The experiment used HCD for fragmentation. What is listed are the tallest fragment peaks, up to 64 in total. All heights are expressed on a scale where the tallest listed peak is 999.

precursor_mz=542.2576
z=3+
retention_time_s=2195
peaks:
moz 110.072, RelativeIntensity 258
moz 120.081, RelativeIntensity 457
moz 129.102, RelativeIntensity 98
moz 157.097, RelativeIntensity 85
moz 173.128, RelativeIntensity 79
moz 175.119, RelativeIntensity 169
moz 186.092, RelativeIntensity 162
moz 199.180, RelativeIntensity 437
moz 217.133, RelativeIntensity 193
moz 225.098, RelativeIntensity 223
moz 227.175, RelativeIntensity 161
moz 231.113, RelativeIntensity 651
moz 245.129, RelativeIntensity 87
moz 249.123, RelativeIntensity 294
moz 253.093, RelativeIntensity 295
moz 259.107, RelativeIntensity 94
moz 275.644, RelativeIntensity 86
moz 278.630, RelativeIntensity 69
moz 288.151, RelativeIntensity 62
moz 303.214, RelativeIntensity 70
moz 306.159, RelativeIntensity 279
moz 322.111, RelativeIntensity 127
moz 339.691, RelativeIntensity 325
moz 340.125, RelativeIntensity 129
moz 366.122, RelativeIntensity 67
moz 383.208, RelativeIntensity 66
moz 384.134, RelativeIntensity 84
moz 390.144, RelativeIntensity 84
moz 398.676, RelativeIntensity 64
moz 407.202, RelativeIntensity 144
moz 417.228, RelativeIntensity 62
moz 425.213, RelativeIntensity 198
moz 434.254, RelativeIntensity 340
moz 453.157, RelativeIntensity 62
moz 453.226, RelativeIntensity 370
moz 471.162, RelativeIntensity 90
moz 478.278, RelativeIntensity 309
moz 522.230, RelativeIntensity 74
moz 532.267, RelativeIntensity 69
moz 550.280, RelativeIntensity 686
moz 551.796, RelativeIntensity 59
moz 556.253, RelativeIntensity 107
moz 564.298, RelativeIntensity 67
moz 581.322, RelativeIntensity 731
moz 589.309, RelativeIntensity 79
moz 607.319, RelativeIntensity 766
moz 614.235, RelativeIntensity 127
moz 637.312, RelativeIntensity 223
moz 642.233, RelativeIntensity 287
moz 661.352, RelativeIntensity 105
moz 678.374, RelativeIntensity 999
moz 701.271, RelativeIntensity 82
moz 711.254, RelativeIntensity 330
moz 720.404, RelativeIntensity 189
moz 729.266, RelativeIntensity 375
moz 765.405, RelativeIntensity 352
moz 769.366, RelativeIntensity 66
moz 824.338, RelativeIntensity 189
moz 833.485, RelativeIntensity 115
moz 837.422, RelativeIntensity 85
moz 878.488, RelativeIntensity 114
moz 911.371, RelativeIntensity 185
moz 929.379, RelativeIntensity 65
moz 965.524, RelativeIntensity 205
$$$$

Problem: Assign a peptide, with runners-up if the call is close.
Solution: EFMDHSISPFMRK - almost certain

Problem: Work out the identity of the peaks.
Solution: 110.072: imm H; 120.081: imm F; 129.102: y1-H2O; 249.123: a2; 259.107: b2-H2O; 303.214: y2; 322.111: int. DHS-H2O; 339.691: y5 2+; 340.125: int. DHS; 383.208: y6 2+; 384.134: int. MDH; 390.144: b3-H2O; 417.228: y3-NH3; 425.213: int. HSIS; 434.254: y3; 471.162: int. MDHS; 532.267: int. PFMR; 551.796: y9 2+; 564.298: y4-NH3; 581.322: y4; 642.233: b5-H2O; 661.352: y5-NH3; 678.374: y5; 729.266: b6-H2O; 765.405: y6; 878.488: y7; 929.379: b8-H2O; 965.524: y8

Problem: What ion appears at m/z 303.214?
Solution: Ion y2 is the peak at m/z 303.214: the last 2 residues (RK), charge 1+.

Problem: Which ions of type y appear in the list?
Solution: y2, y3, y4, y5, y6, y7, y8 and y9.